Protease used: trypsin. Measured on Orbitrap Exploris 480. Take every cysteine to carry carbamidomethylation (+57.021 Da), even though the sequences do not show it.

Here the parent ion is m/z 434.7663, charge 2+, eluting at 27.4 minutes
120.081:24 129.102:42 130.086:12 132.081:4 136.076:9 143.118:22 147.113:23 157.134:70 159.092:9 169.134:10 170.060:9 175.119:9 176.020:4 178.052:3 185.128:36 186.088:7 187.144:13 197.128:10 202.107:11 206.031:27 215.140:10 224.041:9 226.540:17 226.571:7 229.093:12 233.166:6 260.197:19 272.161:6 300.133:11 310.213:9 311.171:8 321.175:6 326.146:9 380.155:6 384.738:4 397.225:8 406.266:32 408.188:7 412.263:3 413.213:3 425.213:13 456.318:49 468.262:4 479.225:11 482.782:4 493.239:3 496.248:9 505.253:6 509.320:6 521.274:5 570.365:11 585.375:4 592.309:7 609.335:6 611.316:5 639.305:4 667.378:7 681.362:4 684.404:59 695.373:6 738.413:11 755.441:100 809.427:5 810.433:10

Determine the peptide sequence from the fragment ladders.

Precursor m/z 434.7663 at 2+ works out to 867.518 Da neutral mass.

y fragments, read from the C-terminus, starting with one water and one proton (19.018):
y1 147.113: +128.095 = K
y2 260.197: +113.084 = L/I
y4 456.318: +196.121 = a gap (could be P + V, in either order)
y5 570.365: +114.047 = N
y6 684.404: +114.039 = N
y7 755.441: +71.037 = A
Last y -> MH+ (whole peptide): 113.08 = L/I

b-ion series, N-terminus onward, starting at 1.007 (a proton):
b2 185.128: +184.121 = a gap (could be A + L/I, in either order)
b4 413.213: +228.085 = a gap (could be M + P, or N + N, in either order)
b6 609.335: +196.122 = a gap (could be P + V, in either order)
(MH+ - H2O) less the final b ion: 241.18 = a gap (could be K + L/I, in either order)

That gives LANN[196.122 Da]LK; these steps do not settle the rest. Any L could be I.

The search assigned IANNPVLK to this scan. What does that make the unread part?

- PV: calculated 196.121, observed 196.122
Peptide mass: 867.518 Da (calculated).

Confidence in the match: 0.99
Fragment matches: 147.113 [y1]; 260.197 [y2]; 456.318 [y4]; 570.365 [y5]; 684.404 [y6]; 755.441 [y7]; 185.128 [b2]; 413.213 [b4]; 609.335 [b6]; 129.102 [y1-H2O]; 130.086 [y1-NH3]; 667.378 [y6-NH3]; 738.413 [y7-NH3]; 493.239 [b5-NH3]; 592.309 [b6-NH3]; 157.134 [a2]; 169.134 [int PV-CO]; 186.088 [int AN]; 197.128 [int PV]; 229.093 [int NN]; 300.133 [int ANN]; 310.213 [int PVL]; 311.171 [int NPV]; 326.146 [int NNP]; 425.213 [int NNPV]